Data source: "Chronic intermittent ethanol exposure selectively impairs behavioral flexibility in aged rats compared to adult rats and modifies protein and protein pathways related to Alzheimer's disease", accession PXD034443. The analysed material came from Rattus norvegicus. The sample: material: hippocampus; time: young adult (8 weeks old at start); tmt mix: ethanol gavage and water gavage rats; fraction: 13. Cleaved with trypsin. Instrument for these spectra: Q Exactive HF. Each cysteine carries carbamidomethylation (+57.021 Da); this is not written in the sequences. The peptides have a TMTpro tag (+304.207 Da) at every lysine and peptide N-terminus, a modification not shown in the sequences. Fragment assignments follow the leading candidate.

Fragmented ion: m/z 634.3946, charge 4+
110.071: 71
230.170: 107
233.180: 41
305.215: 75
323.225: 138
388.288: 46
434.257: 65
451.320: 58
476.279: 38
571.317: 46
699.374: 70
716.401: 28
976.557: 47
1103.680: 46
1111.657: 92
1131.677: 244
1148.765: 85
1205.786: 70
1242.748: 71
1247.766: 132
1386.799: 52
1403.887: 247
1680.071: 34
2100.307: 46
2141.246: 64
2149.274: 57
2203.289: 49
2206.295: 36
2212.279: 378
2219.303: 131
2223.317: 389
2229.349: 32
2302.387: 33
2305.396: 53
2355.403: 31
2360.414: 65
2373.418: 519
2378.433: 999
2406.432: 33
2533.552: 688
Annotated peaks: y1 = 451.32 | y5 = 1148.77 | y6 = 1205.79 | y8 = 1403.89 | b1 = 434.26 | b2 = 571.32 | b3 = 699.37 | b4 = 1131.68 | b7 = 1386.80 | a4 = 1103.68 | immonium H = 110.07 | tag ion = 305.22
Proposed peptide: EHQKPTGPPAKK
ID confidence: confident, 99%
Modifications: only the fixed ones
Theoretical neutral mass: 2533.5487 Da
Mass error: +0.2 ppm
Cleavages seen: 7 of 11
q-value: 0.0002
Order not fixed by the main ion series: P5-T6, P8-K11